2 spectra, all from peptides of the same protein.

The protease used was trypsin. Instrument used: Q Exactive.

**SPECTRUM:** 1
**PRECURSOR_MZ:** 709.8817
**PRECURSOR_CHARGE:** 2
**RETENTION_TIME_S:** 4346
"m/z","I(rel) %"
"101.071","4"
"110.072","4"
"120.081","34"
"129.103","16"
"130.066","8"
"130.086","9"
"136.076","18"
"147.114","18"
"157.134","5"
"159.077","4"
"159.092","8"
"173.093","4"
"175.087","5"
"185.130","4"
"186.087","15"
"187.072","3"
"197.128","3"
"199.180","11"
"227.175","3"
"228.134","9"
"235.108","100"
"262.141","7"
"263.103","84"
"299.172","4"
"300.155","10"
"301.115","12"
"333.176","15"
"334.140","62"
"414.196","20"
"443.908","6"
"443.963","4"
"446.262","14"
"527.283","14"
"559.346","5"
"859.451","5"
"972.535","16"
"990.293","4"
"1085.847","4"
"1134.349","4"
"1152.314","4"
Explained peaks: 235.108 is a2 | 263.103 is b2 | 334.140 is b3 | 120.081 is Imm-F | 414.196 is int LNAD | 147.114 is y1 | 129.103 is y1-H2O | 972.535 is y9 | 333.176 is y3 | 186.087 is int NA | 446.262 is y4 | 301.115 is int NAD | 199.180 is int LL-CO | 300.155 is int ADI | 228.134 is int LN | 130.086 is y1-NH3 | 262.141 is y2 | 859.451 is y8 | 559.346 is y5 | 157.134 is int AL-CO | 159.077 is int AD-CO | 185.130 is int AL | 299.172 is int LNA | 187.072 is int AD | 227.175 is int LL
Rank 1: DFALLNADILADK
Match probability: 99%
Runners-up: none

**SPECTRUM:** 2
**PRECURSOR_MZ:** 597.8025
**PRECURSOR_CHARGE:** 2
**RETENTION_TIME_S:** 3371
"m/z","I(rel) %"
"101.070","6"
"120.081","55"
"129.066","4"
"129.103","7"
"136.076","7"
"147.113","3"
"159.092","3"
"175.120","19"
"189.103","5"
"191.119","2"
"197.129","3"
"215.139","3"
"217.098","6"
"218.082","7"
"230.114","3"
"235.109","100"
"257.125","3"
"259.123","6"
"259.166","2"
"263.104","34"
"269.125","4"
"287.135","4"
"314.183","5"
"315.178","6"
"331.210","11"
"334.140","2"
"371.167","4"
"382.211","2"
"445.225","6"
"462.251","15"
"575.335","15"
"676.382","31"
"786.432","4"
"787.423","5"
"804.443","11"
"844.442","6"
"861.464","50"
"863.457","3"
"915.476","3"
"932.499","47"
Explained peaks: 235.109 is a2 | 120.081 is Imm-F | 861.464 is y8 | 932.499 is y9 | 263.104 is b2 | 676.382 is y6 | 175.120 is y1 | 575.335 is y5 | 462.251 is y4 | 331.210 is y3 | 804.443 is y7 | 101.070 is Imm-Q | 844.442 is y8-NH3 | 445.225 is y4-NH3 | 314.183 is y3-NH3 | 787.423 is y7-NH3 | 129.066 is int AG | 786.432 is y7-H2O | 269.125 is int GQT-H2O | 287.135 is int GQT | 915.476 is y9-NH3 | 197.129 is int TL-H2O | 215.139 is int TL | 230.114 is int QT | 257.125 is int AGQ | 334.140 is b3
Rank 1: N[+0.9840]FAGQTLMGVR
Match probability: 98%
Runners-up: none

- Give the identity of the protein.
  Flagellar filament outer layer protein (HMPREF9195_02104, A0AA87TE87, Treponema medium).

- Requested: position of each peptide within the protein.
  DFALLNADILADK (28-40), NFAGQTLMGVR (109-119).

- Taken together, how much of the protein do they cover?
  The peptides include 24 of the 355 residues of the protein (7%).